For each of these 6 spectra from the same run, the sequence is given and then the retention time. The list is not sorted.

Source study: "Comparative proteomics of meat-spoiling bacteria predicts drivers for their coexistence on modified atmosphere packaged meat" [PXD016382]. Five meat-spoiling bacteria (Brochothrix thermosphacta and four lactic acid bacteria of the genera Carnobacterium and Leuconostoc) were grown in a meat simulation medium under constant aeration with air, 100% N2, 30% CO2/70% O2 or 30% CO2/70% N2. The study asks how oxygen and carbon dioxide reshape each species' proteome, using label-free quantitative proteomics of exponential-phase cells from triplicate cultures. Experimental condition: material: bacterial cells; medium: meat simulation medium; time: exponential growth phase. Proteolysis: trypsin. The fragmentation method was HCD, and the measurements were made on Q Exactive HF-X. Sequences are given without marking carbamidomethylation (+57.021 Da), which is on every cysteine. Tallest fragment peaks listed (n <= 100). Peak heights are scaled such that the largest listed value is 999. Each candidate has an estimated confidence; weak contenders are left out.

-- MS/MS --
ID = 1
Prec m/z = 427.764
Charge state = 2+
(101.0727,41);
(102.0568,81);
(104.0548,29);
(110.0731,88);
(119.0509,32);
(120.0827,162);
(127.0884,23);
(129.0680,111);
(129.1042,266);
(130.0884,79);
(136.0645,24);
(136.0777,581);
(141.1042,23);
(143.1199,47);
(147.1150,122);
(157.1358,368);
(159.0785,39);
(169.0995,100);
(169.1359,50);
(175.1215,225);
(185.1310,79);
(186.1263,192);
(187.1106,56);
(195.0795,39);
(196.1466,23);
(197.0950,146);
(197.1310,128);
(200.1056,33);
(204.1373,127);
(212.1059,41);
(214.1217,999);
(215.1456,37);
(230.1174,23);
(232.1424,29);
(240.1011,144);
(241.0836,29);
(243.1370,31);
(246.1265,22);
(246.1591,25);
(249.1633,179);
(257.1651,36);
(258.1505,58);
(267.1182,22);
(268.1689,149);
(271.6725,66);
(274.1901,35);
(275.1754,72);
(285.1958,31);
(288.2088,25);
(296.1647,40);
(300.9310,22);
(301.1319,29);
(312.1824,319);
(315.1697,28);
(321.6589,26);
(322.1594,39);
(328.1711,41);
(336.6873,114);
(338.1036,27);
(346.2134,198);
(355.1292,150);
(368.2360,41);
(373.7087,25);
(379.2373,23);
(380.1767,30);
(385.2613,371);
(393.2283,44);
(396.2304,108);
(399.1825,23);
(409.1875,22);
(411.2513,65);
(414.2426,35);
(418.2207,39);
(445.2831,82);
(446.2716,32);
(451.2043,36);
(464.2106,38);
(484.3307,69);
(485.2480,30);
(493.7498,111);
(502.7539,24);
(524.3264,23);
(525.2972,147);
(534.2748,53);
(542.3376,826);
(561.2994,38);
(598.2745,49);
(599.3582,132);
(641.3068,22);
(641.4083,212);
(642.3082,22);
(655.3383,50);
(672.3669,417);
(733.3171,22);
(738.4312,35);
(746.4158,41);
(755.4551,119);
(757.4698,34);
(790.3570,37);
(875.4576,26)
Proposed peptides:
- VNVPVAQK 99%
Fragment ions: 101.0727 -> immonium Q; 129.1042 -> y1-H2O; 130.0884 -> y1-NH3; 147.1150 -> y1; 186.1263 -> a2; 197.0950 -> b2-NH3; 214.1217 -> b2; 257.1651 -> y2-H2O; 258.1505 -> y2-NH3; 268.1689 -> int. PVA; 271.6725 -> y5 2+; 275.1754 -> y2; 285.1958 -> a3; 296.1647 -> b3-NH3; 346.2134 -> y3; 396.2304 -> int. PVAQ; 445.2831 -> y4; 542.3376 -> y5; 641.4083 -> y6; 738.4312 -> y7-NH3; 755.4551 -> y7
RT (min): 30.8

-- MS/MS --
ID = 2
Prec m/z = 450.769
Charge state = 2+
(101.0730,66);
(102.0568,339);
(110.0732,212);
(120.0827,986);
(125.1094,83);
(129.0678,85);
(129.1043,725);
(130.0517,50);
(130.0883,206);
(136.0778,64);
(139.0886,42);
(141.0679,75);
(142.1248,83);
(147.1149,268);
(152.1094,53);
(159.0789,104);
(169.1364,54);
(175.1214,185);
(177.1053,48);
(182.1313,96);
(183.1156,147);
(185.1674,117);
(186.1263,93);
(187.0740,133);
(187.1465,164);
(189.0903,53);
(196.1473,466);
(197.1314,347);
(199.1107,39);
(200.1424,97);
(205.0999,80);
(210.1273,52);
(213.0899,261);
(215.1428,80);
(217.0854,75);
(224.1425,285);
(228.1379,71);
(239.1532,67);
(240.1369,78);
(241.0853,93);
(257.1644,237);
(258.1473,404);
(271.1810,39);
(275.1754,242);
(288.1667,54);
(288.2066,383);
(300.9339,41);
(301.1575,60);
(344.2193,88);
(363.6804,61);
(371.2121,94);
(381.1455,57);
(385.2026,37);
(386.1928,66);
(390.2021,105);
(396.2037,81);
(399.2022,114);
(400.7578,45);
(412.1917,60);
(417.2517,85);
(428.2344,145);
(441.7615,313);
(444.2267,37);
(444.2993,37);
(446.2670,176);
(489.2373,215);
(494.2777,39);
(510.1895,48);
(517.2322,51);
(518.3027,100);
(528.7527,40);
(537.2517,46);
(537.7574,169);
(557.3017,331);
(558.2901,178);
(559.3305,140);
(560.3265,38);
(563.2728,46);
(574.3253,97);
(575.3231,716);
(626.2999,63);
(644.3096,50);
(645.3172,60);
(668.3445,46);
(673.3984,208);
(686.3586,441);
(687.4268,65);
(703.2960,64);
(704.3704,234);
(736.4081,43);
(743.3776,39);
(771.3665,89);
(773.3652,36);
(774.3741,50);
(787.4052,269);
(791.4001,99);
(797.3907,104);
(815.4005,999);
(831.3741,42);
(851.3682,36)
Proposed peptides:
- QVVQGLEK 98%
Fragment ions: 101.0730 -> a1; 102.0568 -> immonium E; 129.1043 -> y1-H2O; 130.0883 -> y1-NH3; 147.1149 -> y1; 200.1424 -> a2; 210.1273 -> b2-H2O; 228.1379 -> b2; 258.1473 -> y2-H2O; 441.7615 -> precursor-H2O 2+; 446.2670 -> y4; 494.2777 -> b5-H2O; 557.3017 -> y5-NH3; 574.3253 -> y5; 673.3984 -> y6; 736.4081 -> b7-H2O
RT (min): 30.9

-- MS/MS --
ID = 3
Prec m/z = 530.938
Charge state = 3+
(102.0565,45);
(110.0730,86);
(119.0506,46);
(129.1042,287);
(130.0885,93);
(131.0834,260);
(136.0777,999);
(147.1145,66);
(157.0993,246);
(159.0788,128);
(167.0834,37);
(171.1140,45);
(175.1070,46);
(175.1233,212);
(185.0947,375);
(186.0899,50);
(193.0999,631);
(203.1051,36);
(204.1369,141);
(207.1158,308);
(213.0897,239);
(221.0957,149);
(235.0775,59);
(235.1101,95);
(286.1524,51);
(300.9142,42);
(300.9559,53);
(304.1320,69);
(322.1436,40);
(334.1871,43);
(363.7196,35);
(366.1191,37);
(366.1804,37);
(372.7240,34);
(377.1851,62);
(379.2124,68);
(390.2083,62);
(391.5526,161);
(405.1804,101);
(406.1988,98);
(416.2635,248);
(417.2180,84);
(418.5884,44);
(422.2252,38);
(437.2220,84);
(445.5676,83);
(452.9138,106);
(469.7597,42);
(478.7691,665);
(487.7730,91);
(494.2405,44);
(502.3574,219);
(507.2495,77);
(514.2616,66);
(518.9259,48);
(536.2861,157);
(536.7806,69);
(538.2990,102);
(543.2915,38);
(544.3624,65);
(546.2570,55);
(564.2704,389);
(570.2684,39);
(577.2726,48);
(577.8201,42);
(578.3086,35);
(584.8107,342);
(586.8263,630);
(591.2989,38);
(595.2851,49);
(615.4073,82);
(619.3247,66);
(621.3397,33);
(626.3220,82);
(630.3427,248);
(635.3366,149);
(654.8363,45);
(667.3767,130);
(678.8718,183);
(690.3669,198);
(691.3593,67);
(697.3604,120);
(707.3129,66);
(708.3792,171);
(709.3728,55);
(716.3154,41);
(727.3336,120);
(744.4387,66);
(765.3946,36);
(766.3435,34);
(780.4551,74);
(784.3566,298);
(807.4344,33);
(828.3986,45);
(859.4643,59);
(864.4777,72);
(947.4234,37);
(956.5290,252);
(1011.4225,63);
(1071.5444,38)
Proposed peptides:
- GYTTPDPDEAQIKR 99%
Fragment ions: 102.0565 -> immonium E; 136.0777 -> immonium Y; 175.1233 -> y1; 193.0999 -> a2; 221.0957 -> b2; 304.1320 -> b3-H2O; 322.1436 -> b3; 363.7196 -> y6-H2O 2+; 372.7240 -> y6 2+; 405.1804 -> b4-H2O; 469.7597 -> y8-H2O 2+; 478.7691 -> y8 2+; 536.2861 -> y9 2+; 544.3624 -> y4; 584.8107 -> y10 2+; 615.4073 -> y5; 626.3220 -> y11-H2O 2+; 635.3366 -> y11 2+; 744.4387 -> y6; 859.4643 -> y7; 956.5290 -> y8; 1071.5444 -> y9
RT (min): 33.2

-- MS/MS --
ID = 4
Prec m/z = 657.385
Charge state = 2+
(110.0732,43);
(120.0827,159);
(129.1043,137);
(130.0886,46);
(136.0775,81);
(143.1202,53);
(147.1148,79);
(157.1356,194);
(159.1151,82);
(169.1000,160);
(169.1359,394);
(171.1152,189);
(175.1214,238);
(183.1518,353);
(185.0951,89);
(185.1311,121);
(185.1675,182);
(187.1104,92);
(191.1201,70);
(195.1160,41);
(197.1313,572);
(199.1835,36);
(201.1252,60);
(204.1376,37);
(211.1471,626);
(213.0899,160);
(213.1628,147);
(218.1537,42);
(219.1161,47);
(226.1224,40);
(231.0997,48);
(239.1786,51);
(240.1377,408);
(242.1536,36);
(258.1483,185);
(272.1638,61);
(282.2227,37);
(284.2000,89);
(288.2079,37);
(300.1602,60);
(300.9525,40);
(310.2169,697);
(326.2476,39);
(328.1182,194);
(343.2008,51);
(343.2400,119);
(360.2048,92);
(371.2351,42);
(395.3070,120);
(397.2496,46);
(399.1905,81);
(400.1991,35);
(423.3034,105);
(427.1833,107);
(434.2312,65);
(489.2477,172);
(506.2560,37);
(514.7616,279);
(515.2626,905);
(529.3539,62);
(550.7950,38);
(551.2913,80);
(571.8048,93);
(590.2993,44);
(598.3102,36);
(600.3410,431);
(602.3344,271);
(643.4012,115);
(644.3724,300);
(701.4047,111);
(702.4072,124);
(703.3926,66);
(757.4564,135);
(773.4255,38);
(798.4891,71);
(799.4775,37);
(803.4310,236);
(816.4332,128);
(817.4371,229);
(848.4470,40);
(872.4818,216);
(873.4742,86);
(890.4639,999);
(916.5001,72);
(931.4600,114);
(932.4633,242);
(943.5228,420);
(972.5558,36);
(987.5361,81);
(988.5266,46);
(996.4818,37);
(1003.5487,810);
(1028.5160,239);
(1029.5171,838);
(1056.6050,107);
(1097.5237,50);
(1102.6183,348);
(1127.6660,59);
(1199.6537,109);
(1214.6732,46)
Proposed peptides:
- VSAIADLPLSEAK 90%
Fragment ions: 129.1043 -> y1-H2O; 130.0886 -> y1-NH3; 147.1148 -> y1; 159.1151 -> a2; 169.1000 -> b2-H2O; 187.1104 -> b2; 201.1252 -> y2-NH3; 218.1537 -> y2; 240.1377 -> b3-H2O; 258.1483 -> b3; 343.2400 -> a4; 371.2351 -> b4; 434.2312 -> y4; 644.3724 -> y6; 757.4564 -> y7; 872.4818 -> y8; 943.5228 -> y9; 1056.6050 -> y10; 1214.6732 -> y12
Further peaks fit a co-eluting peptide: LGLPDDVIENAR, 2+, precursor 656.36. Ions: 171.1152 -> b2; 175.1214 -> y1; 284.2000 -> b3; 360.2048 -> y3; 489.2477 -> y4; 602.3344 -> y5; 701.4047 -> y6; 816.4332 -> y7; 931.4600 -> y8; 1028.5160 -> y9
RT (min): 50.2

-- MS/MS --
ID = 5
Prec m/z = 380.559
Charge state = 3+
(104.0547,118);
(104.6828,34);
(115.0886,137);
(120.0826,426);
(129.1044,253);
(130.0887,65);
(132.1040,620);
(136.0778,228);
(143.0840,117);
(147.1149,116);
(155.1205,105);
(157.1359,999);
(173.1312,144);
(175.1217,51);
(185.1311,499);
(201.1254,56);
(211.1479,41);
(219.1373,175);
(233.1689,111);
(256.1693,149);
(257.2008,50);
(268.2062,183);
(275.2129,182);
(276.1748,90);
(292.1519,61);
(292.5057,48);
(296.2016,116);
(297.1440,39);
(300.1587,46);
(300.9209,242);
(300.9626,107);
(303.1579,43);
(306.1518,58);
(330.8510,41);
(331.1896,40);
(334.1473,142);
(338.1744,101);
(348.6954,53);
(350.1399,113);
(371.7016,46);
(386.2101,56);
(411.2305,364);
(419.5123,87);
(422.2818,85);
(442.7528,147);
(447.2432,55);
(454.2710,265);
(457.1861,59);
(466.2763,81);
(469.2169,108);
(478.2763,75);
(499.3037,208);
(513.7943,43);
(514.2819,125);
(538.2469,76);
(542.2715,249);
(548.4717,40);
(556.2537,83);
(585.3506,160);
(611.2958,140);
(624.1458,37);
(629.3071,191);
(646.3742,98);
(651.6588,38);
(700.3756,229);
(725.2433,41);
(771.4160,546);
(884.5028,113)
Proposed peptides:
- LAALADYFKK 99%
Fragment ions: 115.0886 -> int. AA-CO; 120.0826 -> immonium F; 129.1044 -> y1-H2O; 130.0887 -> y1-NH3; 136.0778 -> immonium Y; 143.0840 -> int. AA; 147.1149 -> y1; 157.1359 -> a2; 185.1311 -> b2; 256.1693 -> b3; 257.2008 -> y2-H2O; 275.2129 -> y2; 276.1748 -> int. FK; 300.1587 -> int. LAD; 350.1399 -> int. ADY; 386.2101 -> y6 2+; 422.2818 -> y3; 442.7528 -> y7 2+; 478.2763 -> y8 2+; 513.7943 -> y9 2+; 585.3506 -> y4; 700.3756 -> y5; 771.4160 -> y6; 884.5028 -> y7
RT (min): 47.1

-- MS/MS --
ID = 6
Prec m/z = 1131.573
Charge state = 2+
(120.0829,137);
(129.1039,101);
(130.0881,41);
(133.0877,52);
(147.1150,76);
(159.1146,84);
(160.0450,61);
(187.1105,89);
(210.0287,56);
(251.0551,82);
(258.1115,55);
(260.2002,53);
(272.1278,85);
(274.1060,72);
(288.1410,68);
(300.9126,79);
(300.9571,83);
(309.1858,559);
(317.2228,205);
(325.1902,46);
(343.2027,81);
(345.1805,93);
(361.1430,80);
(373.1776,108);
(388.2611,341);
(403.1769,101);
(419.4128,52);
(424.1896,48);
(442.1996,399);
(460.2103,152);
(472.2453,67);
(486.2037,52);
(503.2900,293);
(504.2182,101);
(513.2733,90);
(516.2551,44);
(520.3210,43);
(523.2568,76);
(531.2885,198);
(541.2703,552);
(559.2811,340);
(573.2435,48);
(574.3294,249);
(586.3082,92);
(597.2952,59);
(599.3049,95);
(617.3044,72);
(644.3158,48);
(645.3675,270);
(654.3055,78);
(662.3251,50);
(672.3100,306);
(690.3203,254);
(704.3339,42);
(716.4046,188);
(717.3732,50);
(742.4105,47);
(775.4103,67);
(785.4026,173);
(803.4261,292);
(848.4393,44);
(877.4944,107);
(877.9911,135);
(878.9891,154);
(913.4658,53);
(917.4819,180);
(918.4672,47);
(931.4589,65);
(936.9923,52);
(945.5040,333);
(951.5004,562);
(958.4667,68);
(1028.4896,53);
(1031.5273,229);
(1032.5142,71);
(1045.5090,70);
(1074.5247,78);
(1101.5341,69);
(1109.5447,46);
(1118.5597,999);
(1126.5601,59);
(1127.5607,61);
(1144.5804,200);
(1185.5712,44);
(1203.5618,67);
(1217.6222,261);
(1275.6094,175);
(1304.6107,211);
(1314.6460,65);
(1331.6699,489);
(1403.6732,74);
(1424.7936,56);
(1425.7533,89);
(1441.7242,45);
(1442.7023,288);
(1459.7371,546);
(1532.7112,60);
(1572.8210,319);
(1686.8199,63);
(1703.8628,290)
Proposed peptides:
- SVTDGVMIQNVSNNSAAADAGLK 99%
Fragment ions: 129.1039 -> y1-H2O; 130.0881 -> y1-NH3; 147.1150 -> y1; 159.1146 -> a2; 187.1105 -> b2; 258.1115 -> int. AAD; 260.2002 -> y2; 272.1278 -> int. DGV; 274.1060 -> int. TDG; 288.1410 -> int. GVM; 317.2228 -> y3; 373.1776 -> int. VTDG; 388.2611 -> y4; 442.1996 -> b5-H2O; 460.2103 -> b5; 503.2900 -> y5; 531.2885 -> a6; 541.2703 -> b6-H2O; 559.2811 -> b6; 574.3294 -> y6; 645.3675 -> y7; 662.3251 -> a7; 672.3100 -> b7-H2O; 690.3203 -> b7; 716.4046 -> y8; 785.4026 -> b8-H2O; 913.4658 -> b9-H2O; 917.4819 -> y10; 931.4589 -> b9; 1028.4896 -> b10-NH3; 1031.5273 -> y11; 1045.5090 -> b10; 1101.5341 -> y12-NH3; 1118.5597 -> y12; 1127.5607 -> b11-NH3; 1144.5804 -> b11; 1217.6222 -> y13; 1314.6460 -> y14-NH3; 1331.6699 -> y14; 1441.7242 -> y15-H2O; 1442.7023 -> y15-NH3; 1459.7371 -> y15; 1572.8210 -> y16; 1686.8199 -> y17-NH3; 1703.8628 -> y17
RT (min): 47.6